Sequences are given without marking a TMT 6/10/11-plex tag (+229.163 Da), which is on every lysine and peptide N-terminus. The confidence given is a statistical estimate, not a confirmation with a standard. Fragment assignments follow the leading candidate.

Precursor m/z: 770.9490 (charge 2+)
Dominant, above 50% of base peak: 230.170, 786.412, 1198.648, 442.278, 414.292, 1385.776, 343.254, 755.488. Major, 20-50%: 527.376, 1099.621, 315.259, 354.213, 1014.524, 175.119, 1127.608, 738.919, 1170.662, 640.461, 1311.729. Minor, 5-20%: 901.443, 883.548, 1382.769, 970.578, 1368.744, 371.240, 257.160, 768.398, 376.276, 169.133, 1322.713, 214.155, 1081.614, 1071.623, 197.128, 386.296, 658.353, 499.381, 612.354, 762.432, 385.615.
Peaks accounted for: y1 +R 175.119, y3 +PV 371.240, y4 +A 442.278, y6 +SE 658.353, y7 +Q 786.412, y8 +D 901.443, y9 +L 1014.524, y10 +I 1127.608, y11 +A 1198.648, b1 +L 343.254, b2 +A 414.292, b3 +I 527.376, b4 +L 640.461, b5 +D 755.488, b6 +Q 883.548, b7 +S 970.578, b8 +E 1099.621, b9 +A 1170.662, y2-NH3 257.160, y3-NH3 354.213, y7-H2O 768.398, b8-H2O 1081.614, a1 315.259, a2 386.296, a3 499.381, a8 1071.623, precursor-NH3++ 762.432, internal-PV-CO 169.133, internal-PV 197.128, cleaved tag 230.170
Assignment: LAILDQSEAPVR 0.99
Chemical formula: C65[13C]4H118N17[15N]O21
Residues the ladder does not order: P10-V11

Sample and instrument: Organism(s): Canis lupus familiaris. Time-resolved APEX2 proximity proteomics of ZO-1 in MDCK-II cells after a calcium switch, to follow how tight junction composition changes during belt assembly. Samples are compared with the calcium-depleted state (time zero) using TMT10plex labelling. Sample details: strain: MDCK-II. Digestion enzyme: trypsin. Instrument of acquisition: Orbitrap Fusion Lumos.